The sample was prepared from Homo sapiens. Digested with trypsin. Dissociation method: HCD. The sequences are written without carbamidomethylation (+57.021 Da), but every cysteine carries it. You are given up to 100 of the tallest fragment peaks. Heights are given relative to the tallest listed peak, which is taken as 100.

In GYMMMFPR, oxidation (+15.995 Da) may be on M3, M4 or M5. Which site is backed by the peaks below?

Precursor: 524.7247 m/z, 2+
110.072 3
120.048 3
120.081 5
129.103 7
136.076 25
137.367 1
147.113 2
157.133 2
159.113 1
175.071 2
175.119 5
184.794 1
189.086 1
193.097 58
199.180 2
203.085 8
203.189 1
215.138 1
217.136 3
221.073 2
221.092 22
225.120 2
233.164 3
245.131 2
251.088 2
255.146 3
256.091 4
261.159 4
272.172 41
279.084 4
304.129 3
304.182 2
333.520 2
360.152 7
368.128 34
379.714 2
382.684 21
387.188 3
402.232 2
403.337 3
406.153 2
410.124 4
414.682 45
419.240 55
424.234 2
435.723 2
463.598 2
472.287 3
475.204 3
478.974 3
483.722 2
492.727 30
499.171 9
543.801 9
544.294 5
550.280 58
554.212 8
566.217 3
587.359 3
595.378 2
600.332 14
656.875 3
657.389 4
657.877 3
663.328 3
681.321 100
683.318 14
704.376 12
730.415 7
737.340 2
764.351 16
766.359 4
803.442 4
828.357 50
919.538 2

Evidence: b3 at 368.128 and y5 at 681.321. Fits M3. Does not fit M4. The signal assigned to b3 at 368.128, y4 at 550.280 and y5 at 681.321 is compatible with M3 and not with M5. Result: site M3, GYM[+15.9949]MMFPR.

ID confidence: 99%
Assigned peaks: 120.08 is immonium F, 136.08 is immonium Y, 175.12 is y1, 193.10 is a2, 221.09 is b2, 251.09 is internal M[+15.9949]M-CO, 255.15 is y2-NH3, 272.17 is y2, 279.08 is internal M[+15.9949]M, 304.13 is b3-CH4SO, 368.13 is b3, 382.68 is y6-CH4SO²⁺, 410.12 is internal M[+15.9949]MM, 414.68 is y6²⁺, 419.24 is y3, 492.73 is p-CH4SO²⁺, 499.17 is b4, 550.28 is y4, 681.32 is y5, 828.36 is y6